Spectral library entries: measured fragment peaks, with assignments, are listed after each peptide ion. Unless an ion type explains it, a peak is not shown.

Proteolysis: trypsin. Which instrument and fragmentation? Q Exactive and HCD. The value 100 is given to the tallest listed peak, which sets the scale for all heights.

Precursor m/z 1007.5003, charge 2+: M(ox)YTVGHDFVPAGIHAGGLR
175.119 5 y1
247.107 7 b2-CH4SO
253.093 5 int(HD)
283.110 7 a2
310.114 8 int(GHD)
311.105 15 b2
348.154 6 b3-CH4SO
394.142 12 b3-H2O
402.245 7 y4
412.153 7 b3
457.182 5 int(GHDF)
473.282 7 y5
499.229 4 int(HDFV)
610.341 12 y6
641.303 4 b6-CH4SO
723.882 5 y14^2
752.393 4 y15^2
780.445 6 y8
801.927 4 y16^2
820.327 6 b7
852.448 5 y17^2
903.398 7 b8-CH4SO
931.511 6 y10-NH3
948.535 100 y10
967.395 6 b8
975.501 26 prec-CH4SO^2
976.002 34 prec-CH4SO^2 isotope
1002.466 11 b9-CH4SO
1047.604 15 y11
1066.463 8 b9
1194.672 24 y12
1309.699 26 y13
1446.757 10 y14
1503.778 24 y15
1602.848 5 y16
Estimated probability: 0.99

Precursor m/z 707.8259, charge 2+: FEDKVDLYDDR
120.081 94 F immonium
136.075 17 Y immonium
158.092 7 y1-NH3
175.119 67 y1
201.123 10 int(DL-CO)
229.118 9 int(DL)
244.129 49 int(DK)
249.123 48 a2
273.119 6 y2-NH3
277.118 29 b2
290.145 100 y2
343.196 10 int(DKV)
392.144 18 b3
405.172 8 y3
512.258 11 y8^2
520.239 8 b4
568.235 21 y4
569.772 17 y9^2
601.297 10 b5-H2O
619.307 18 b5
625.287 6 y10-H2O^2
681.319 42 y5
796.345 89 y6
895.413 64 y7
1023.508 14 y8
1138.535 24 y9
Estimated probability: 0.99